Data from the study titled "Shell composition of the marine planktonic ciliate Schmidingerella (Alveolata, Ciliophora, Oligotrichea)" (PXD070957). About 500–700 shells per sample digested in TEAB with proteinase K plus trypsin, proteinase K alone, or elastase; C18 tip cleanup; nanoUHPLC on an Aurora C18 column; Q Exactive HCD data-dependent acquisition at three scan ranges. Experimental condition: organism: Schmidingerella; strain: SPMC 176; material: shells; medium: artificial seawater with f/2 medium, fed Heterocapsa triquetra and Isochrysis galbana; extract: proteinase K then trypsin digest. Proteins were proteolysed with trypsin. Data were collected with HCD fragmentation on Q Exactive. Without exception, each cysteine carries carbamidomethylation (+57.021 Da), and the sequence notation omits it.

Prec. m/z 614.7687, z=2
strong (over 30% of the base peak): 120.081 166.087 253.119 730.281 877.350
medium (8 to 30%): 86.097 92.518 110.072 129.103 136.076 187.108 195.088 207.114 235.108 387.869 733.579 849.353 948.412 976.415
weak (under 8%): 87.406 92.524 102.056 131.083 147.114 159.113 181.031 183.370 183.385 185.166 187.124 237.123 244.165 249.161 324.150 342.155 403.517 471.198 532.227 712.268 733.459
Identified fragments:
E immonium 102.06
H immonium 110.07
F immonium 120.08
internal-VS-CO 159.11
y1 166.09
internal-VS 187.11
b2 195.09
y2-H2O 235.11
y2 253.12
b3-H2O 324.15
b3 342.16
b4 471.20
b10++ 532.23
b7-H2O 712.27
b7 730.28
a8 849.35
b8 877.35
b9 976.42
Peptide candidates: {"HGFESGDFVSF": "99%"}
Calculated monoisotopic mass: 1227.5197 Da
Bond coverage: 7 of 10
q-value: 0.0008
Specificity: one end was not made by the enzyme
Order not shown by the fragments: H1-G2, S5-D7